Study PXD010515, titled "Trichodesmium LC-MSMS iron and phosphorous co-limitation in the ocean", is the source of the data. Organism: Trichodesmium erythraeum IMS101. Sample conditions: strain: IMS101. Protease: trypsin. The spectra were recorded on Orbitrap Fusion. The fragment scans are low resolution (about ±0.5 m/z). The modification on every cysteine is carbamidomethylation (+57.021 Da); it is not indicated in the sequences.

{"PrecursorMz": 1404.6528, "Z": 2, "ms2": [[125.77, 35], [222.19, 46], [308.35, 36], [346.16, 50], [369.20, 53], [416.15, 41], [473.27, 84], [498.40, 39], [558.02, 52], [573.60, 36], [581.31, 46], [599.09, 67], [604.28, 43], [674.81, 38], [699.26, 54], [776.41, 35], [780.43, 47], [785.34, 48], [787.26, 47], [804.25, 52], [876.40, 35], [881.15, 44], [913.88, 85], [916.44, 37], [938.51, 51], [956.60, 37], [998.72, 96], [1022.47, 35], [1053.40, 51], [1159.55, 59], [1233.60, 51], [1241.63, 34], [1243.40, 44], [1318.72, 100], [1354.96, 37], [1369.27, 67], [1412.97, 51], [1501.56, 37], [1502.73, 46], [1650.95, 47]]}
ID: GCQMLEDDPIFNAGTGSVLQSDGQIR - tentative, 60%
Marked peaks:
- b3+, 346.16
- y3+, 416.15
- y4+, 473.27
- y8+, 916.44
- y11+, 1159.55
- y15+, 1502.73